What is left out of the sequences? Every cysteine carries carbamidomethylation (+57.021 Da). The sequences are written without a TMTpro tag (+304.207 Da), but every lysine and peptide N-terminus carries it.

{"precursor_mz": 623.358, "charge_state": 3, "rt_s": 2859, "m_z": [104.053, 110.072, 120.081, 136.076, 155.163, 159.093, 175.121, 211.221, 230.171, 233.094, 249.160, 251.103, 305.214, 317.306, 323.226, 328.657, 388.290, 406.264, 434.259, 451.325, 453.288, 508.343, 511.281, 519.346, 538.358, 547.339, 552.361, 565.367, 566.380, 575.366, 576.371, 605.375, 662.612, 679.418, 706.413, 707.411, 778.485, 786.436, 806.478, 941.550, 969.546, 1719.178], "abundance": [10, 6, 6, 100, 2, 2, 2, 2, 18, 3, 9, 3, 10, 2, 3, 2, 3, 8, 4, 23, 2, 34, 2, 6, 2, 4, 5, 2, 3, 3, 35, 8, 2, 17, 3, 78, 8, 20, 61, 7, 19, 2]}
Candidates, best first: {"TLGMVYIYDGK": 0.99}
PTMs: only the fixed ones
Theoretical neutral mass: 1867.0411 Da
Bonds covered: 9 of 10
Protein: Integrin alpha-V (Itgav, P43406)
Residues: 279-289
Fragment ions: 104.05: immonium M; 136.08: immonium Y; 305.21: whole tag; 406.26: b1; 451.33: y1; 508.34: y2; 519.35: b2; 576.37: b3; 679.42: a4; 707.41: b4; 778.49: a5; 786.44: y4; 806.48: b5; 941.55: a6; 969.55: b6

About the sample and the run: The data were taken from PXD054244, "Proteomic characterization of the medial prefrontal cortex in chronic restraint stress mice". Source species: Mus musculus. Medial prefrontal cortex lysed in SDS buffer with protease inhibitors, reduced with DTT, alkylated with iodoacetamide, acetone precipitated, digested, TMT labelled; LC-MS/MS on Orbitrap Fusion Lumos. Conditions of this sample: material: medial prefrontal cortex. Peptides were produced with trypsin as the protease. Spectra from Orbitrap Fusion Lumos.